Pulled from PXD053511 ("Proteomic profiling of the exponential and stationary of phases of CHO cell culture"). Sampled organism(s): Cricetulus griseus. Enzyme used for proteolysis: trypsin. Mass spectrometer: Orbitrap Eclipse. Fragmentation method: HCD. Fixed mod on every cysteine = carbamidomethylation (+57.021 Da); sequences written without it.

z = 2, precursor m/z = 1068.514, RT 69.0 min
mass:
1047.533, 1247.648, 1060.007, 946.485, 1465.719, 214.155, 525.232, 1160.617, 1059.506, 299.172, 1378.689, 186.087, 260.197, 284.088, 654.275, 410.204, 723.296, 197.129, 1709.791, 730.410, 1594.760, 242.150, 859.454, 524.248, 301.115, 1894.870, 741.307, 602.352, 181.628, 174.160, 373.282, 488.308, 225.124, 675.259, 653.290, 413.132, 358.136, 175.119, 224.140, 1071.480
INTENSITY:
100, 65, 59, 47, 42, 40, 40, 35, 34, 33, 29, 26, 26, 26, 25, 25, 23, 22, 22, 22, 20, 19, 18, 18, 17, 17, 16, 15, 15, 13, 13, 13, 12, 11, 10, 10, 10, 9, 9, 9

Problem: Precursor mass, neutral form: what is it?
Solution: (m/z − 1.00728) × 2 = 2135.013 Da.

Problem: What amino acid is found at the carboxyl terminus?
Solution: It is lysine (K).

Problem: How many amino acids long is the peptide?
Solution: The peptide is 19 residues long.

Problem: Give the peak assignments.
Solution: 260.197 y2 | 373.282 y3 | 488.308 y4 | 602.352 y5 | 730.410 y6 | 859.454 y7 | 946.485 y8 | 1047.533 y9 | 1160.617 y10 | 1247.648 y11 | 1378.689 y12 | 1465.719 y13 | 1594.760 y14 | 1709.791 y15 | 1894.870 y17 | 242.150 b2 | 299.172 b3 | 224.140 b2-H2O | 225.124 b2-NH3 | 410.204 b4-NH3 | 524.248 b5-H2O | 525.232 b5-NH3 | 653.290 b6-H2O | 654.275 b6-NH3 | 741.307 b7-NH3 | 1071.480 b10-H2O | 214.155 a2 | 1059.506 parent-H2O++ | 1060.007 parent-NH3++ | 186.087 GQ internal | 301.115 GQD internal | 358.136 QND internal

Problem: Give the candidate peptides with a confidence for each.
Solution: QLGQDESMSITSEQNDILK
Estimated confidence: 0.99

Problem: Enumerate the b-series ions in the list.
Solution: b2 and b3.